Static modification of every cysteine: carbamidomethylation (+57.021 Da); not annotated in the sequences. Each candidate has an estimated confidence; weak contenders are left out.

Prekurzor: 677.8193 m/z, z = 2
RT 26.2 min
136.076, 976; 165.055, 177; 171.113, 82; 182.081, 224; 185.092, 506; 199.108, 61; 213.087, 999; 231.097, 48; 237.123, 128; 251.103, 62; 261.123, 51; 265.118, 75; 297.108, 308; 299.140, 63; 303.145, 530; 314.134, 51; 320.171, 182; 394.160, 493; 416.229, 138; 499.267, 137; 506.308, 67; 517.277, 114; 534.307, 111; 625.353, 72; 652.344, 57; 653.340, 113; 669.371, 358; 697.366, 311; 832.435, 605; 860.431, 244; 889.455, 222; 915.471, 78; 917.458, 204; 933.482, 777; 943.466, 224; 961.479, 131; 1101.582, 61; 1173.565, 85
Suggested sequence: YRLTYYTPDY
Chance of being right: 99%
PTMs: none; Monoisotopic mass: 1353.6241 Da; Share of listed intensity explained: 85%; Backbone bonds with an ion: 7 of 9; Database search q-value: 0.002; Order taken from the database: Y1-R2, L3-T4
What each peak is: 136.076 Y immonium, 171.113 int(TP-CO), 182.081 y1, 185.092 int(PD-CO), 199.108 int(TP), 213.087 int(PD), 237.123 int(TY-CO), 265.118 int(TY), 297.108 y2, 303.145 b2-NH3, 314.134 int(TPD), 320.171 b2, 394.160 y3, 416.229 b3-NH3, 506.308 a4, 517.277 b4-NH3, 534.307 b4, 669.371 a5, 697.366 b5, 832.435 a6, 860.431 b6, 933.482 a7, 943.466 b7-H2O, 961.479 b7, 1173.565 b9

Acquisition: The sample under study is from Medicago x varia. Keep in mind that nobody digested this sample with a protease before measuring it.